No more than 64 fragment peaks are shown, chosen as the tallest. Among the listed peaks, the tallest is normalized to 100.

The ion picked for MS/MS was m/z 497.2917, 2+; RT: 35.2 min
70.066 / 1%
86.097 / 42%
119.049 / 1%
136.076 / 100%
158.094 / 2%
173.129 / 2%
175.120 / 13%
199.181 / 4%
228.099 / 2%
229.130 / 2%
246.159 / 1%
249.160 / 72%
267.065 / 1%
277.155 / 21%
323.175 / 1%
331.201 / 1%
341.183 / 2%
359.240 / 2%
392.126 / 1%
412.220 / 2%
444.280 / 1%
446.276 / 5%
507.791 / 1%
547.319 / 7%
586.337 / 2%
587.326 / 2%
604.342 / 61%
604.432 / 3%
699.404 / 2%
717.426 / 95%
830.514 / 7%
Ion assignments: y1 at 175.120; y2 at 246.159; y3 at 359.240; y4 at 446.276; y5 at 547.319; y6 at 604.342; y7 at 717.426; y8 at 830.514; b2 at 277.155; y1-NH3 at 158.094; y2-NH3 at 229.130; y6-H2O at 586.337; a2 at 249.160; imm. L/I at 86.097; imm. Y at 136.076
Best candidate: YLLGTSLAR (high, 90%)
Theoretical neutral mass: 992.5655 Da; Precursor error: +3.4 ppm; Cleavages seen: 8 of 8; Order taken from the database: none

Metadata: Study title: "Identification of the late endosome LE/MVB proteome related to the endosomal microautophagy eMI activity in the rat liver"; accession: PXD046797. The sample material stems from Rattus norvegicus. Sample details: material: liver subcellular fraction; extract: co-immunoprecipitation. The protease here was trypsin.